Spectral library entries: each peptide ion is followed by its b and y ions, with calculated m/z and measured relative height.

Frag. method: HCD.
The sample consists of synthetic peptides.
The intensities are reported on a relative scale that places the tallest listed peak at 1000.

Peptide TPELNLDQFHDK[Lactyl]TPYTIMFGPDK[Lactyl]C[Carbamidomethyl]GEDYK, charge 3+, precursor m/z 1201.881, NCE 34
* 328.150, 1000 = b3
* 1240.515, 760 = y10
* 199.108, 744 = b2
* 310.176, 598 = y2
* 1611.765, 478 = b13
* 1510.717, 476 = b12
* 611.267, 463 = y5
* 147.113, 324 = y1
* 755.862, 313 = b12^2
* 441.234, 303 = b4
* 806.386, 297 = b13^2
* 620.761, 234 = y10^2
* 555.277, 203 = b5
* 655.804, 187 = b11^2
* 425.203, 182 = y3
* 1058.515, 177 = b9
* 783.388, 172 = b7
* 854.912, 168 = b14^2
* 668.361, 120 = b6
* 1310.601, 118 = b11
* 554.246, 105 = y4

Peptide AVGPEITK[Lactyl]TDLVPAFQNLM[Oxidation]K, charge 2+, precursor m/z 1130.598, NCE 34
* 964.492, 1000 = y8
* 1392.719, 189 = y12
* 294.148, 150 = y2
* 1063.560, 150 = y9
* 521.275, 149 = y4
* 796.402, 136 = y6
* 454.230, 120 = b5
* 1693.883, 115 = y14
* 1291.672, 111 = y11
* 649.334, 92 = y5
* 1592.835, 90 = y13
* 567.314, 83 = b6
* 407.232, 69 = y3
* 147.113, 68 = y1
* 1176.645, 61 = y10
* 228.134, 61 = b3
* 1197.636, 47 = b11
* 1084.552, 47 = b10
* 668.361, 45 = b7
* 867.439, 40 = y7
* 171.113, 33 = b2

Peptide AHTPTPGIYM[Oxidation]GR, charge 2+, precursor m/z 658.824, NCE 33
* 209.103, 1000 = b2
* 310.151, 604 = b3
* 1007.498, 529 = y9
* 1108.546, 147 = y10
* 809.397, 134 = y7
* 405.202, 69 = y7^2
* 175.119, 41 = y1
* 712.345, 30 = y6
* 542.239, 26 = y4
* 910.445, 25 = y8
* 232.140, 14 = y2
* 554.776, 12 = y10^2
* 504.253, 11 = y9^2
* 455.726, 8 = y8^2
* 623.306, 8 = y11^2
* 379.176, 7 = y3

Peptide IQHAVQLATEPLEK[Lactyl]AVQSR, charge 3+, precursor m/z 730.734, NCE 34
* 1099.611, 1000 = y9
* 889.474, 494 = y7
* 550.309, 461 = y9^2
* 560.315, 441 = y5
* 760.431, 400 = y6
* 677.373, 306 = b6
* 489.278, 214 = y4
* 549.314, 209 = b5
* 1002.558, 203 = y8
* 790.457, 194 = b7
* 390.210, 193 = y3
* 861.494, 180 = b8
* 262.151, 155 = y2
* 450.246, 133 = b4
* 175.119, 130 = y1
* 1329.701, 113 = y11
* 1091.584, 108 = b10
* 379.209, 97 = b3
* 1228.653, 78 = y10
* 242.150, 63 = b2
* 962.542, 52 = b9
* 339.190, 51 = b6^2
* 1430.764, 38 = b13
* 395.732, 33 = b7^2
* 380.719, 26 = y6^2
* 1400.738, 23 = y12
* 445.241, 22 = y7^2
* 501.783, 18 = y8^2
* 481.775, 16 = b9^2
* 431.251, 12 = b8^2